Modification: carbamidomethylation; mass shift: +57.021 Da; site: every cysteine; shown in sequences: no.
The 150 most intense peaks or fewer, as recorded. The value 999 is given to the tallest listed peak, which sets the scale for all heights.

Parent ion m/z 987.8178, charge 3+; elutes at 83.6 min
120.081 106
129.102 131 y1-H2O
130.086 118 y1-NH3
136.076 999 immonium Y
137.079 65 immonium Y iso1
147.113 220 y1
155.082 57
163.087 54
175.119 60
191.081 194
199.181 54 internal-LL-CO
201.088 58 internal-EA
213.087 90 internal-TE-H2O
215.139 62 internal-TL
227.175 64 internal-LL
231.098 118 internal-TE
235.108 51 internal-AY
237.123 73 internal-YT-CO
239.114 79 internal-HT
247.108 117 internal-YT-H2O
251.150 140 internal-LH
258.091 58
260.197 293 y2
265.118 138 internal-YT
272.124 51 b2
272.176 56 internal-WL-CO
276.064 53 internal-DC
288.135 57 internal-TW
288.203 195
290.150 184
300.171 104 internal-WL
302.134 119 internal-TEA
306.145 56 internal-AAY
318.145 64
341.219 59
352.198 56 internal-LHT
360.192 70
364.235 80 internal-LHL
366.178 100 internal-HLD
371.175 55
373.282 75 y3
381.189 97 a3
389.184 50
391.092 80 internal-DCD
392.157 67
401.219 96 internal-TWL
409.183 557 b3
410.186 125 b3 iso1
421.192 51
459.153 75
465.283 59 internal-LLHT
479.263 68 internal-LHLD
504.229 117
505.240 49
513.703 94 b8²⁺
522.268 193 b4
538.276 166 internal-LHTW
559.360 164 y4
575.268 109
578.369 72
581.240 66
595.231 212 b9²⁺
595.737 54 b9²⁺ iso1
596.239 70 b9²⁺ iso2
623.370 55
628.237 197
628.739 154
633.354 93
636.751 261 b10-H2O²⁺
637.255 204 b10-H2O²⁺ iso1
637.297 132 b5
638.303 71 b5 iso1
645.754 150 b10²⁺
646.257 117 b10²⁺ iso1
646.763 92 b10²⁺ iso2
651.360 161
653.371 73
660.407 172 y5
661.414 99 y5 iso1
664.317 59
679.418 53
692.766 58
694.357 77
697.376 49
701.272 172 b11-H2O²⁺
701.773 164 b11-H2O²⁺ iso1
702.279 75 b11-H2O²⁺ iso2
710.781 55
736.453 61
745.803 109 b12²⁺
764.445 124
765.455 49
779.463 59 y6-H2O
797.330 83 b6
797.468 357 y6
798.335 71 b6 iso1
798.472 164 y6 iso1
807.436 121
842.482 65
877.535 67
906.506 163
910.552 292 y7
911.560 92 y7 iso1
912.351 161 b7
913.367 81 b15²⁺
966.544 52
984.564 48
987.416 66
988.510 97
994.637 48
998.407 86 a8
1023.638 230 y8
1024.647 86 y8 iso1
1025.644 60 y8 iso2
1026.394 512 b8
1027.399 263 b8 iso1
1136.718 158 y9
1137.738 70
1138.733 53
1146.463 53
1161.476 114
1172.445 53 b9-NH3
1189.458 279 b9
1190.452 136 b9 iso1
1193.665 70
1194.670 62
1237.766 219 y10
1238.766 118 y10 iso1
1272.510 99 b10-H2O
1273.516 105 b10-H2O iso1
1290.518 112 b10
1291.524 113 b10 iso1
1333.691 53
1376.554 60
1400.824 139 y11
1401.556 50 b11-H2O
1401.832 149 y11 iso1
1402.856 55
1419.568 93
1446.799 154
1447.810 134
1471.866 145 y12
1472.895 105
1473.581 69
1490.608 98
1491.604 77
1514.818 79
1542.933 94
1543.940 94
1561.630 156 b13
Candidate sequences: {"[Carbamyl]-DLHLDCDNYTEAAYTLLLHTWLLK": "99%"}
PTMs: carbamylation on the N-terminus; Explained intensity: 69%; From protein: Dedicator of cytokinesis protein 2 (DOCK2, Q92608); Taxon: Homo sapiens; Neutral mass: 2960.432 Da; Order not shown by the fragments: D1-L2, E11-A12

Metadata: Organism: Homo sapiens. Sample details: clinical group: histologically normal; time: adult; material: monocytes; extract: basic reversed-phase peptide fractionation; method: basic reversed-phase fractionation, LTQ Orbitrap Elite; fraction: 05. Protein cleavage by trypsin. Precursors were fragmented using HCD.